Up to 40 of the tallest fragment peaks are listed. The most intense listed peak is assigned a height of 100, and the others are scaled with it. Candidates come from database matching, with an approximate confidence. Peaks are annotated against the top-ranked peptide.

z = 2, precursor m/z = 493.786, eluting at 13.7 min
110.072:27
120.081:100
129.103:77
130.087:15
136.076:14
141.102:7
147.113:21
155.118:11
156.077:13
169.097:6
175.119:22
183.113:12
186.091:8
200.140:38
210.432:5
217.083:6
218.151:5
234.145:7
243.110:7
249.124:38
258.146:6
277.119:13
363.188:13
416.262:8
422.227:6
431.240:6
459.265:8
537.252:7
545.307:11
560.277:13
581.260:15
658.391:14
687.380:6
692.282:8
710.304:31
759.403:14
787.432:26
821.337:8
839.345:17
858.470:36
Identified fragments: 175.119 y1 | 183.113 b2-NH3 | 200.140 b2 | 416.262 y4 | 545.307 y5 | 658.391 y6 | 787.432 y7 | 858.470 y8
Suggested sequence: KAELEAAVR, probability 99%
Mods: none
Molecular formula: C42H75N13O14
Calculated mass: 985.5556 Da
Intensity explained: 24%
Bond coverage: 6 of 8
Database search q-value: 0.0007
Source protein: Putative RNA polymerase II subunit B1 CTD phosphatase RPAP2 (RPAP2, Q8IXW5)
Protein's organism: Homo sapiens
Observed mass: 985.557 Da

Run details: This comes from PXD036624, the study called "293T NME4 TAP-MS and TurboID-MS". The sample comes from Homo sapiens. Proteins were proteolysed with trypsin. MS/MS on Q Exactive HF, fragmentation by HCD.